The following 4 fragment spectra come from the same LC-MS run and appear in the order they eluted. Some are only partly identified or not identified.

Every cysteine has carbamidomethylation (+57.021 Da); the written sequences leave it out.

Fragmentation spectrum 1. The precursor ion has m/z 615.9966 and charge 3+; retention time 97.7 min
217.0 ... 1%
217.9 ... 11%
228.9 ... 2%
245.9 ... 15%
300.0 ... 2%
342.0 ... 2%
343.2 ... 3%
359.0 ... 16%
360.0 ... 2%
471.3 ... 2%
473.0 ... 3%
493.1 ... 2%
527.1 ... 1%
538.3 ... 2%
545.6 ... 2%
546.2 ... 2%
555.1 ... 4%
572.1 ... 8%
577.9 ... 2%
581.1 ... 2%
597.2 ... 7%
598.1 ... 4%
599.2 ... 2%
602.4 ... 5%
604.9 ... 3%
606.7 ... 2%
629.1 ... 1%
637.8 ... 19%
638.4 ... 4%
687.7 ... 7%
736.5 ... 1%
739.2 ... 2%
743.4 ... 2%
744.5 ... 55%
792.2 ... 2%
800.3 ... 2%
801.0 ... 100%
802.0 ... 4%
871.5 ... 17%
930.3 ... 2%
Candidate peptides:
1) NMINVALN[-17.0265]NGTLQHPVK	0.30
2) NMINVALNN[-17.0265]GTLQHPVK	0.30
3) NMINVALNNGTLQ[-17.0265]HPVK	0.10
The site of the modification is ambiguous.
Precursor neutral mass: 1844.968 Da
Fragment annotation (top candidate):
217.0 ... 1% n/a
217.9 ... 11% a2
228.9 ... 2% n/a
245.9 ... 15% b2 or y2
300.0 ... 2% n/a
342.0 ... 2% n/a
343.2 ... 3% y3
359.0 ... 16% b3
360.0 ... 2% b3 13C
471.3 ... 2% n/a
473.0 ... 3% b4
493.1 ... 2% n/a
527.1 ... 1% n/a
538.3 ... 2% n/a
545.6 ... 2% n/a
546.2 ... 2% n/a
555.1 ... 4% b5-NH3
572.1 ... 8% b5
577.9 ... 2% n/a
581.1 ... 2% n/a
597.2 ... 7% n/a
598.1 ... 4% n/a
599.2 ... 2% n/a
602.4 ... 5% y11++
604.9 ... 3% n/a
606.7 ... 2% n/a
629.1 ... 1% n/a
637.8 ... 19% y12++
638.4 ... 4% n/a
687.7 ... 7% n/a
736.5 ... 1% n/a
739.2 ... 2% n/a
743.4 ... 2% n/a
744.5 ... 55% y14++
792.2 ... 2% n/a
800.3 ... 2% n/a
801.0 ... 100% y15++ or b15++
802.0 ... 4% n/a
871.5 ... 17% n/a
930.3 ... 2% n/a

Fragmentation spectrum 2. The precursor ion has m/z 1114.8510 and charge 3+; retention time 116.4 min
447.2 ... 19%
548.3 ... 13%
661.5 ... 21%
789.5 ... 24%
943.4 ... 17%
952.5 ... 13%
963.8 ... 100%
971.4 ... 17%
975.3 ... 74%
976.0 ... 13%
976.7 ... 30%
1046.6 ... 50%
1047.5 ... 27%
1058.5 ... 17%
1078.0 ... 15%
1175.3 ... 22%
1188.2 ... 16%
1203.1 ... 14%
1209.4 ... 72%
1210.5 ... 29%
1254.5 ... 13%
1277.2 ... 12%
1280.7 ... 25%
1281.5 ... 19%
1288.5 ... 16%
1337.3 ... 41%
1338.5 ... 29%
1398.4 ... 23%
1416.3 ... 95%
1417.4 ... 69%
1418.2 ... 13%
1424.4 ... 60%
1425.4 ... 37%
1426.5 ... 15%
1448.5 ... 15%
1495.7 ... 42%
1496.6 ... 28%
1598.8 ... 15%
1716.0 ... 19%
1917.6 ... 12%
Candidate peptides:
1) YDKYTDNASETQPLGYASGAYAWQLTDNAK isolated at M+1	0.90
Intensity explained: 88%; Cleavages seen: 17 of 29; Precursor neutral mass: 3341.531 Da (M+1 peak)
Fragment annotation:
447.2 ... 19% y4
548.3 ... 13% y5
661.5 ... 21% y6
789.5 ... 24% y7
943.4 ... 17% a8
952.5 ... 13% n/a
963.8 ... 100% y18++
971.4 ... 17% b8
975.3 ... 74% y8
976.0 ... 13% n/a
976.7 ... 30% n/a
1046.6 ... 50% y9
1047.5 ... 27% y9 13C
1058.5 ... 17% b9
1078.0 ... 15% y20++
1175.3 ... 22% b22-H2O++
1188.2 ... 16% n/a
1203.1 ... 14% n/a
1209.4 ... 72% y10
1210.5 ... 29% y10 13C
1254.5 ... 13% n/a
1277.2 ... 12% b23++
1280.7 ... 25% y11
1281.5 ... 19% y11 13C
1288.5 ... 16% b11
1337.3 ... 41% y12
1338.5 ... 29% y12 13C
1398.4 ... 23% b12-H2O
1416.3 ... 95% b12
1417.4 ... 69% b12 13C
1418.2 ... 13% n/a
1424.4 ... 60% y13
1425.4 ... 37% y13 13C
1426.5 ... 15% n/a
1448.5 ... 15% b26++
1495.7 ... 42% y14
1496.6 ... 28% y14 13C
1598.8 ... 15% n/a
1716.0 ... 19% y16
1917.6 ... 12% b17

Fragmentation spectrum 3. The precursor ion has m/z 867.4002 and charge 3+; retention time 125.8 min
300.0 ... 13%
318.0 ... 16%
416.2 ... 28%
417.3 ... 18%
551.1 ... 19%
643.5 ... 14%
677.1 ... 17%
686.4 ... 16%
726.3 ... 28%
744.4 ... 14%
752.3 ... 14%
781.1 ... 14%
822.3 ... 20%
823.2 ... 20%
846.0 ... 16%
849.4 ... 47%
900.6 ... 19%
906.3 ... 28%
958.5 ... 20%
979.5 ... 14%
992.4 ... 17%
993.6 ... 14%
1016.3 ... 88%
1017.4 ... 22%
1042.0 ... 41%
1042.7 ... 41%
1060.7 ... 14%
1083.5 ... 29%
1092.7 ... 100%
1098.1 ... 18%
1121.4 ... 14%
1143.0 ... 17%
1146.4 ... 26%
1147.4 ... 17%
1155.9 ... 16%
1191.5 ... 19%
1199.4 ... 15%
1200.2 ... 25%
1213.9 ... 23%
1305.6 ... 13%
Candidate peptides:
1) TTDVTGTIELPEGVEM[+15.9949]VMPGDNIK with a calcium ion in place of two protons (+37.947 Da); the site is not settled	0.25
2) TTDVTGTIELPEGVEMVM[+15.9949]PGDNIK, carrying a calcium ion in place of two protons (+37.947 Da) at an undetermined site	0.15
The site of the modification is ambiguous.
Precursor neutral mass: 2599.179 Da
Fragment annotation (top candidate):
300.0 ... 13% b3-H2O
318.0 ... 16% b3
416.2 ... 28% n/a
417.3 ... 18% n/a
551.1 ... 19% n/a
643.5 ... 14% y6
677.1 ... 17% b13++
686.4 ... 16% n/a
726.3 ... 28% b14++
744.4 ... 14% n/a
752.3 ... 14% n/a
781.1 ... 14% n/a
822.3 ... 20% n/a
823.2 ... 20% n/a
846.0 ... 16% n/a
849.4 ... 47% n/a
900.6 ... 19% n/a
906.3 ... 28% y16++
958.5 ... 20% n/a
979.5 ... 14% b18++
992.4 ... 17% n/a
993.6 ... 14% n/a
1016.3 ... 88% n/a
1017.4 ... 22% n/a
1042.0 ... 41% y19++
1042.7 ... 41% n/a
1060.7 ... 14% n/a
1083.5 ... 29% y20-H2O++
1092.7 ... 100% y20++
1098.1 ... 18% n/a
1121.4 ... 14% n/a
1143.0 ... 17% n/a
1146.4 ... 26% n/a
1147.4 ... 17% n/a
1155.9 ... 16% n/a
1191.5 ... 19% n/a
1199.4 ... 15% y22++
1200.2 ... 25% n/a
1213.9 ... 23% n/a
1305.6 ... 13% y12

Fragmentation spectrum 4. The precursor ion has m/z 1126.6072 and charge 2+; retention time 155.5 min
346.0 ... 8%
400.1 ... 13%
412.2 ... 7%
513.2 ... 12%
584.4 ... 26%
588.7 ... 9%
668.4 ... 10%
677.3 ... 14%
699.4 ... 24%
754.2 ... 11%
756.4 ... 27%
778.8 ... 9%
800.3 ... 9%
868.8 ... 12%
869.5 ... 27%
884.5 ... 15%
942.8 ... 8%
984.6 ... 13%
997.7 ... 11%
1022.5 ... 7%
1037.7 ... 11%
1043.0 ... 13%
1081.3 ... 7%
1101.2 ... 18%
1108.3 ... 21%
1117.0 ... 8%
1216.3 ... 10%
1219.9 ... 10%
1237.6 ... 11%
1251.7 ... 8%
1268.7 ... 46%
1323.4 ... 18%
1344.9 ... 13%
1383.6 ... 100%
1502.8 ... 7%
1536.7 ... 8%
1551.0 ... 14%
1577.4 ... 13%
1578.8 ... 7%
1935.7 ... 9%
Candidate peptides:
1) [+26.0157]-EMLIADGIDPNELLNSLAAVK	0.90
Intensity explained: 49%; Cleavages seen: 7 of 20; Precursor neutral mass: 2251.200 Da
Fragment annotation:
346.0 ... 8% n/a
400.1 ... 13% b3
412.2 ... 7% n/a
513.2 ... 12% b4
584.4 ... 26% b5
588.7 ... 9% n/a
668.4 ... 10% n/a
677.3 ... 14% n/a
699.4 ... 24% b6
754.2 ... 11% n/a
756.4 ... 27% b7
778.8 ... 9% n/a
800.3 ... 9% n/a
868.8 ... 12% n/a
869.5 ... 27% b8
884.5 ... 15% n/a
942.8 ... 8% n/a
984.6 ... 13% b9
997.7 ... 11% n/a
1022.5 ... 7% n/a
1037.7 ... 11% n/a
1043.0 ... 13% n/a
1081.3 ... 7% n/a
1101.2 ... 18% n/a
1108.3 ... 21% n/a
1117.0 ... 8% n/a
1216.3 ... 10% n/a
1219.9 ... 10% n/a
1237.6 ... 11% n/a
1251.7 ... 8% y12-NH3
1268.7 ... 46% y12
1323.4 ... 18% n/a
1344.9 ... 13% n/a
1383.6 ... 100% y13
1502.8 ... 7% n/a
1536.7 ... 8% y15-NH3
1551.0 ... 14% n/a
1577.4 ... 13% n/a
1578.8 ... 7% n/a
1935.7 ... 9% n/a

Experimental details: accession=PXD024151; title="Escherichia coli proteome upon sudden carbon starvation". The sample was obtained from Escherichia coli. The study compares the proteome of Escherichia coli in exponential growth in LB with cells that were suddenly shifted to carbon-free M9 salts for 4 hours. Each condition has two biological replicates, analysed label-free. Recorded for this sample: material: cells. Proteins were digested with trypsin. For these measurements the instrument was LTQ Orbitrap Elite and fragmentation was done by CID. MS2 resolution: low (0.5 m/z tolerance).